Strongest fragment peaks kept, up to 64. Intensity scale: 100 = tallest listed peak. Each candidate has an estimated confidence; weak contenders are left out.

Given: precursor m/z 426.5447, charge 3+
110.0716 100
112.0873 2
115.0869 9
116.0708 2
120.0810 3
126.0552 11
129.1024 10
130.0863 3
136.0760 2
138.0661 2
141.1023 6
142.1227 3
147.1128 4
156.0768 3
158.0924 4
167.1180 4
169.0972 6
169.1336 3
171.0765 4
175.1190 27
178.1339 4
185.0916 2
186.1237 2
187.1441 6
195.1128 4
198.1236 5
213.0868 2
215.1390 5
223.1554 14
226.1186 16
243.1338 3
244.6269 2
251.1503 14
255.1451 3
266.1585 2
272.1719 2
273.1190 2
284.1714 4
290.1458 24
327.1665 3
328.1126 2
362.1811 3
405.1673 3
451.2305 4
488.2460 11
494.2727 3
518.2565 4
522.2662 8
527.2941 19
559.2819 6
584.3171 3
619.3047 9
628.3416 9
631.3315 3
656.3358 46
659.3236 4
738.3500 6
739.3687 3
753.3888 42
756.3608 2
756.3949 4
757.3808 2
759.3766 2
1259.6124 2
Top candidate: HLEAAHTLDDR - 99%
Mass error: -2.9 ppm
Matched intensity: 50%
Backbone bonds with an ion: 7 of 10
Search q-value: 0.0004
Neutral mass: 1276.612 Da
Order not shown by the fragments: H1-L2, E3-A4, L8-D9
Ions assigned: {"175.1190": "y(1)", "290.1458": "y(2)", "518.2565": "y(4)", "619.3047": "y(5)", "756.3608": "y(6)", "251.1503": "b(2)", "451.2305": "b(4)", "226.1186": "b(4)^2", "522.2662": "b(5)", "659.3236": "b(6)", "158.0924": "y(1)-17", "273.1190": "y(2)-17", "738.3500": "y(6)-18", "362.1811": "b(3)-18", "223.1554": "a(2)", "494.2727": "a(5)", "631.3315": "a(6)", "187.1441": "int TL-28", "215.1390": "int TL", "243.1338": "int LE", "110.0716": "H immonium", "112.0873": "R-17 immonium"}

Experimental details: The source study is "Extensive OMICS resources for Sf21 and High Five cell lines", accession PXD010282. Species listed for the study: Spodoptera frugiperda and Trichoplusia ni. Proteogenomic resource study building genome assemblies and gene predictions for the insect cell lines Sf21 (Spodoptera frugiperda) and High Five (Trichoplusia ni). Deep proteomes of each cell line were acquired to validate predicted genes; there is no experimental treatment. The protein sample was treated with trypsin for digestion. Processing: isotope clusters collapsed and converted to charge 1; other peaks left as measured.